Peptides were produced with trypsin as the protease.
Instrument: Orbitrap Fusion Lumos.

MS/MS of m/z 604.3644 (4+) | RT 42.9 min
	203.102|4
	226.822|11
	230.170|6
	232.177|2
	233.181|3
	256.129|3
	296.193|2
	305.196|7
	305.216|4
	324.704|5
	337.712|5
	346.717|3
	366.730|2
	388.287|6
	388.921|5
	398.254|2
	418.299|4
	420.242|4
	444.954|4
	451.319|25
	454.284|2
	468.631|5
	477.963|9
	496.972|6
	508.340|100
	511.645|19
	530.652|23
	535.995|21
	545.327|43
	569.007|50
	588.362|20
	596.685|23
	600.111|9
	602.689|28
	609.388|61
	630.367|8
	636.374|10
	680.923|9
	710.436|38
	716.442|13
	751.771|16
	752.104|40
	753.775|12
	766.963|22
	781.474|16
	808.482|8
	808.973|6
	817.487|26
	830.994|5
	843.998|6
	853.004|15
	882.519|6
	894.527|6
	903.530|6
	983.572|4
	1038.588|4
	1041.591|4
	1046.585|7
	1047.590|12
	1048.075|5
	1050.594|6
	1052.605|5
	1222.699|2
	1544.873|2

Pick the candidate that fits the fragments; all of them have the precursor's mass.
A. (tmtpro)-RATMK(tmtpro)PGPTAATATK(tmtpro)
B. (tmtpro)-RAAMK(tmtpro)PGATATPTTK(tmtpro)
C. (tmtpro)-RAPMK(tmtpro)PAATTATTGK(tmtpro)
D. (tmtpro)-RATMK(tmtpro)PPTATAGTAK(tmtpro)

Answer: C

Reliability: secure
Peak annotations:
y2: 508.34
y3: 609.39
b11^3+: 569.01
b10^3+: 545.33
y4: 710.44
b12^3+: 602.69
b10^2+: 817.49
y1: 451.32
b9^2+: 766.96
b5-NH3^2+: 588.36
b9^3+: 511.65
y5: 781.47
b11^2+: 853.00
b8^2+: 716.44
b13^3+: 636.37
b7^2+: 680.92
b8^3+: 477.96
p-NH3^4+: 600.11
b10-H2O^2+: 808.48
y3^2+: 305.20
b12^2+: 903.53
b10-NH3^2+: 808.97
y6: 882.52
b12-H2O^2+: 894.53
b11-H2O^2+: 844.00
intact tag: 305.22
internal TT: 203.10
y7: 983.57
y4-H2O^2+: 346.72
b7^3+: 454.28
b5^3+: 398.25
y10: 1222.70
y3-H2O^2+: 296.19